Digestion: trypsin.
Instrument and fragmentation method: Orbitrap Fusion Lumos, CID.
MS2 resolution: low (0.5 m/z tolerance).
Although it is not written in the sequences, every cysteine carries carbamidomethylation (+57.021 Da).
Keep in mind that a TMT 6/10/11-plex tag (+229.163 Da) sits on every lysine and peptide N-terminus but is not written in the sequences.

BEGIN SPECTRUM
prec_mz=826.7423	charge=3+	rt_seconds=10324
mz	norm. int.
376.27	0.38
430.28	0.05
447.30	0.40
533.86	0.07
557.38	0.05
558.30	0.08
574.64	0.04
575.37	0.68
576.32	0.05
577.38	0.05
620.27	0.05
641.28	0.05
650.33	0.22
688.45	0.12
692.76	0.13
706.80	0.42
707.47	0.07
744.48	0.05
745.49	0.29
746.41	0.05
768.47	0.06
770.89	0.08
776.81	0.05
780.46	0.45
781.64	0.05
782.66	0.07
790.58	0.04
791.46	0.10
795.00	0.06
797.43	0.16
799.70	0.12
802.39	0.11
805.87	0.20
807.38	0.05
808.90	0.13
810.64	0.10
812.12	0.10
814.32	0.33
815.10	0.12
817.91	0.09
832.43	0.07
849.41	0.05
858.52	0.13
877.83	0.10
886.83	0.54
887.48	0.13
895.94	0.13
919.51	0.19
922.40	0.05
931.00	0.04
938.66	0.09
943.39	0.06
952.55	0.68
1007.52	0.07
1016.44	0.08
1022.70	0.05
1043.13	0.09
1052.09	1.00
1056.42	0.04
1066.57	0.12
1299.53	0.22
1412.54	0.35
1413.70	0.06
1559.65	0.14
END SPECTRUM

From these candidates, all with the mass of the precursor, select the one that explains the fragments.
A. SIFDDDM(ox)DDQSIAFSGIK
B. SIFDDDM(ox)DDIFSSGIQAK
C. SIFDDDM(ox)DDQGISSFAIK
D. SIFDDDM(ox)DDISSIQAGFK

B. Looking at matched b and y ions, we get 9 for A, 17 for B, 9 for C and 10 for D.

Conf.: secure, 99%
Peak identities:
- y1, 376.27
- y2, 447.30
- y8 2+, 533.86
- y3-H2O, 557.38
- y3-NH3, 558.30
- y3, 575.37
- y3 isotope, 576.32
- b3, 577.38
- b9-H2O 2+, 641.28
- b9 2+, 650.33
- y4, 688.45
- b10 2+, 706.80
- y5, 745.49
- y5 isotope, 746.41
- b11 2+, 780.46
- b5, 807.38
- y6, 832.43
- b13-H2O 2+, 858.52
- b14-H2O 2+, 886.83
- b14 2+, 895.94
- y7, 919.51
- b6, 922.40
- b15 2+, 952.55
- b16-H2O 2+, 1007.52
- b17-H2O 2+, 1043.13
- b17 2+, 1052.09
- y8, 1066.57
- b9, 1299.53
- b10, 1412.54
- b10 isotope, 1413.70
- b11, 1559.65